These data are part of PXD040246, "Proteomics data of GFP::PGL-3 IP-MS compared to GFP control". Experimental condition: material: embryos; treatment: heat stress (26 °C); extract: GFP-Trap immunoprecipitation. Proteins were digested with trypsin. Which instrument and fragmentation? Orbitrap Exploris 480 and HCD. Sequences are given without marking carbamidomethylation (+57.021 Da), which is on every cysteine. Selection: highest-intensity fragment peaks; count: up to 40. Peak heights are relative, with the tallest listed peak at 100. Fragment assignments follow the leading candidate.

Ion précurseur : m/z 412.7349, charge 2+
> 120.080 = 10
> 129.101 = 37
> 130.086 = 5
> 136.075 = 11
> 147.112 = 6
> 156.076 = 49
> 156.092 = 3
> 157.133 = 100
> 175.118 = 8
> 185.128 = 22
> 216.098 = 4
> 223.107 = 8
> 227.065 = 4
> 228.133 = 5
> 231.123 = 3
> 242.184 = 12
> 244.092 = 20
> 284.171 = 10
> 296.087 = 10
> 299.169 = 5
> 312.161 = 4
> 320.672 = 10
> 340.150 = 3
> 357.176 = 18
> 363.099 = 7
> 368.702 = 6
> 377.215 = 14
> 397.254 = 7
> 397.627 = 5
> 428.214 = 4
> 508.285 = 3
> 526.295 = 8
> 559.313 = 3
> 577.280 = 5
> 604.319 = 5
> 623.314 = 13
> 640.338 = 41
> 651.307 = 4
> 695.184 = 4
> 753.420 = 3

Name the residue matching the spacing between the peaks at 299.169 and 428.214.
The gap equals 129.045 and corresponds to glutamate (E), which has a residue mass of 129.043.

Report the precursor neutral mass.
It is 823.455 Da, since (m/z − 1.00728) × 2 gives that value.

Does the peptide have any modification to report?
No, there is none to report.

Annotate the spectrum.
- y1, 156.08
- a2, 157.13
- b2, 185.13
- internal NE-CO, 216.10
- internal LN, 228.13
- internal LK, 242.18
- internal NE, 244.09
- y2, 284.17
- b3, 299.17
- y5-NH3(2+), 312.16
- y5(2+), 320.67
- internal LNE, 357.18
- y6-NH3(2+), 368.70
- y6(2+), 377.22
- y3, 397.25
- b4, 428.21
- y4-H2O, 508.29
- y4, 526.30
- y5-NH3, 623.31
- y5, 640.34
- y6, 753.42

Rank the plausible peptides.
ALNELKH
Probability correct: 0.99

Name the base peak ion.
The ion observed at m/z 157.133 is a2. It represents the first 2 residues (AL), charge 1+, minus CO.

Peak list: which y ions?
y1, y2, y3, y4, y5 and y6.

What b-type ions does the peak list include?
b2, b3 and b4.